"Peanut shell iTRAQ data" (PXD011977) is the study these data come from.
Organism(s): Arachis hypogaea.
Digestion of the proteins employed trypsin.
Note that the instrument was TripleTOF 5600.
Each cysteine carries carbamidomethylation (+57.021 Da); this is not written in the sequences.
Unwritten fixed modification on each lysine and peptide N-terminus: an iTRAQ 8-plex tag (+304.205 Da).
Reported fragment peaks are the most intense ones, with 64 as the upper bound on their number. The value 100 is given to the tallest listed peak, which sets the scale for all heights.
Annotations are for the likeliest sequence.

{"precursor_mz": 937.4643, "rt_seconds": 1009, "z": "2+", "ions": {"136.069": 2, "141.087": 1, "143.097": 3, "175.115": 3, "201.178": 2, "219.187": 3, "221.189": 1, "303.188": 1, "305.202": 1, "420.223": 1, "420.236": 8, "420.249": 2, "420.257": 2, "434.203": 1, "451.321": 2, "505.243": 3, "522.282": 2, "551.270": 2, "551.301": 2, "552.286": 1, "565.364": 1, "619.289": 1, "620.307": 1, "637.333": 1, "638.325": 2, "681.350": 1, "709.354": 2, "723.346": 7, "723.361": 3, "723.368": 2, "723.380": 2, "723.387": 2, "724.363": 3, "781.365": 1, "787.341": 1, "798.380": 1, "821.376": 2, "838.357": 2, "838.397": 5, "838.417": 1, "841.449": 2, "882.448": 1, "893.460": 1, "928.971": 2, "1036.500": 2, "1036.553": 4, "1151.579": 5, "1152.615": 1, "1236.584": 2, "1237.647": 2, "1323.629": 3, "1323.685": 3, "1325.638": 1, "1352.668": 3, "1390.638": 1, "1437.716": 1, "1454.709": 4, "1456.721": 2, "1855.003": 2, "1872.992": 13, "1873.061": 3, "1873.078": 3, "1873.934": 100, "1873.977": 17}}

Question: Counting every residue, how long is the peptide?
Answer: 14 residues in total.

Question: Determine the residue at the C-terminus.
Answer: Arginine (R)

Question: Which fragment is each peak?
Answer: [(723.346, "y6"), (838.357, "y7"), (1036.500, "y9"), (1236.584, "y11"), (1323.629, "y12"), (420.236, "b1"), (551.270, "b2"), (638.325, "b3"), (709.354, "b4"), (838.397, "b5"), (505.243, "y4-17"), (619.289, "y5-17"), (620.307, "b3-18")]

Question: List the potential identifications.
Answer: DMSAEVVDSNPYSR (99%)